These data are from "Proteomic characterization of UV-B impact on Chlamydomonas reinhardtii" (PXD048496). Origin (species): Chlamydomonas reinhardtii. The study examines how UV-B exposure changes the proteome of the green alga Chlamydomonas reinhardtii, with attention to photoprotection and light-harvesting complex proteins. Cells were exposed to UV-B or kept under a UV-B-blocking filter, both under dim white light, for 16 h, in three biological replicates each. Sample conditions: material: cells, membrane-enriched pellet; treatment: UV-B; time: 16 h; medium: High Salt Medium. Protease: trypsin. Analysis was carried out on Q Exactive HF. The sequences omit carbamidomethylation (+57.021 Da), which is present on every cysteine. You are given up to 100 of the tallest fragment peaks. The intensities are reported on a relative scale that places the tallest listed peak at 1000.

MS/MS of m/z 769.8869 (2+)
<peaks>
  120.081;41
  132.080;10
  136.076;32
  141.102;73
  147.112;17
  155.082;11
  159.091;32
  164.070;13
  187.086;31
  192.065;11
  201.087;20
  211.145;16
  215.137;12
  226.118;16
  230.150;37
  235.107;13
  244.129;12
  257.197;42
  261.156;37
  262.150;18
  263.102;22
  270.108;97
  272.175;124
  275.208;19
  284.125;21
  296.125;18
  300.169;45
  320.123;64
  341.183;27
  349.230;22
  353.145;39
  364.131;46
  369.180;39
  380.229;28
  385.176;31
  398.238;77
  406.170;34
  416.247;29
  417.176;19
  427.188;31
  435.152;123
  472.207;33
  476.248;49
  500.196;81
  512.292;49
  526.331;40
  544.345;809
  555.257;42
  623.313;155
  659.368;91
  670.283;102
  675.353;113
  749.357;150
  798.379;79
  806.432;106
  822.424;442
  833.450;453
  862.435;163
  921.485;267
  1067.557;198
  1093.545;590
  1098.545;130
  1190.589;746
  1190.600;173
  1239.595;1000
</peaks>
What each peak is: 147.112 -> y1 +K | 275.208 -> y2 +K | 544.345 -> y5 +PAT | 659.368 -> y6 +D | 806.432 -> y7 +F | 1067.557 -> y9 +NF | 1239.595 -> y11 +GD | 300.169 -> b2 +LW | 257.197 -> y2-H2O | 526.331 -> y5-H2O | 272.175 -> a2 | 284.125 -> internal-DPA | 398.238 -> internal-PATK | 120.081 -> immonium F | 159.091 -> immonium W
Top candidate: LWGDNFFDPATKK
Match probability: 99%
Lower-ranked matches: n/a
Theoretical neutral mass: 1537.7565 Da | Precursor error: +1.8 ppm | Matched intensity: 35% | Cleavages seen: 7 of 12 | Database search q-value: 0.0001 | Protein's organism: Chlamydomonas reinhardtii | Precursor neutral mass: 1537.759 Da